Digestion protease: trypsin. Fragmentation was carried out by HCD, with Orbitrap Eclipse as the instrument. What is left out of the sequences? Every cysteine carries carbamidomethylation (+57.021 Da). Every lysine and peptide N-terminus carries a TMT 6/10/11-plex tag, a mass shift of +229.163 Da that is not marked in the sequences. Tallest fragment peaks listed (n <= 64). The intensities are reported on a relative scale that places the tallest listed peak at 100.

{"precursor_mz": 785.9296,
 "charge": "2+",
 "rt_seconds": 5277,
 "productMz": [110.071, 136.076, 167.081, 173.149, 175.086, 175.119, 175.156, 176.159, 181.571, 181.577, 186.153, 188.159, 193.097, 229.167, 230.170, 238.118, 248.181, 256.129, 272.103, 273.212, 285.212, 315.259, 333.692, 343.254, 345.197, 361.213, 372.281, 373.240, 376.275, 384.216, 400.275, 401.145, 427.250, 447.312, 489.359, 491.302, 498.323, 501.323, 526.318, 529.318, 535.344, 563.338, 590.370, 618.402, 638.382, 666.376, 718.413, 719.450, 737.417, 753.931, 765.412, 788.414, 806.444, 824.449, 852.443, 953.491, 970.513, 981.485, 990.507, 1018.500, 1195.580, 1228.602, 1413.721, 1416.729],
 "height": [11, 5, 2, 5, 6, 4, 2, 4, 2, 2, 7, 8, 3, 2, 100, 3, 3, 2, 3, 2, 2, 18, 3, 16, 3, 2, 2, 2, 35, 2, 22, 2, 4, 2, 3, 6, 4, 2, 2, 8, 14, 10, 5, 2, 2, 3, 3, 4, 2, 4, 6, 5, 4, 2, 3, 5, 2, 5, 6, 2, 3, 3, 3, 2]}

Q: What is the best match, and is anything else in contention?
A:
  IGYW[+15.9949]SEVDK	90%

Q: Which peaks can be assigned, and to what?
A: 136.076: imm(Y), 230.170: tag ion, 315.259: a(1), 343.254: b(1), 372.281: a(2), 376.275: y(1), 400.275: b(2), 491.302: y(2), 535.344: a(3), 563.338: b(3), 590.370: y(3), 737.417: a(4), 765.412: b(4), 806.444: y(5), 824.449: a(5), 852.443: b(5), 953.491: a(6), 981.485: b(6), 990.507: y(6)-H2O, 1195.580: b(8), 1228.602: y(8)

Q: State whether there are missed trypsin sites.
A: None.

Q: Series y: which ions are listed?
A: y1, y2, y3, y5 and y8.

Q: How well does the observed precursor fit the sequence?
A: The expected m/z is 785.9295, making the error +0.1 ppm.